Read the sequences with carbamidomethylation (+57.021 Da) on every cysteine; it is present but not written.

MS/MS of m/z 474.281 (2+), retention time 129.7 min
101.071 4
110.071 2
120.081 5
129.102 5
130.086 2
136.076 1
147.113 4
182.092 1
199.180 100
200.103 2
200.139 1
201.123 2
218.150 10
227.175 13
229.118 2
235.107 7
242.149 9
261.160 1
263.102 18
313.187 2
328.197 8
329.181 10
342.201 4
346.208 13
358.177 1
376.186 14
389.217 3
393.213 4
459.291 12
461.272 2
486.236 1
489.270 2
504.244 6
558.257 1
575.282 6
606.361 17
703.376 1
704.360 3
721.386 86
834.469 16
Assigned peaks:
y1 +K: 147.113
y2 +A: 218.150
y3 +Q: 346.208
y4 +L: 459.291
y5 +F: 606.361
y6 +D: 721.386
y7 +I: 834.469
b2 +LI: 227.175
b3 +D: 342.201
b4 +F: 489.270
y1-H2O: 129.102
y1-NH3: 130.086
y2-H2O: 200.139
y2-NH3: 201.123
y3-H2O: 328.197
y3-NH3: 329.181
y6-H2O: 703.376
y6-NH3: 704.360
a2: 199.180
a4: 461.272
int QA: 200.103
int ID: 229.118
int DF-CO: 235.107
int LQ: 242.149
int FL: 261.160
int DF: 263.102
int LQA: 313.187
int IDF: 376.186
int FLQ: 389.217
int DFLQ: 504.244
immonium Q: 101.071
immonium F: 120.081
Potential peptides: {"LIDFLQAK": 0.99}
Formula: C45H74N10O12
Calculated mass: 946.5488 Da
Explained intensity: 96%
Backbone bonds with an ion: 7 of 7
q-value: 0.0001
Organism: Homo sapiens

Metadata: In terms of species, the sample is from Homo sapiens. Sample details: material: brain; extract: sarkosyl-insoluble fraction; method: label-free LC-MS/MS, Q Exactive Plus. Peptides were produced with trypsin as the protease. Fragmentation was carried out by HCD.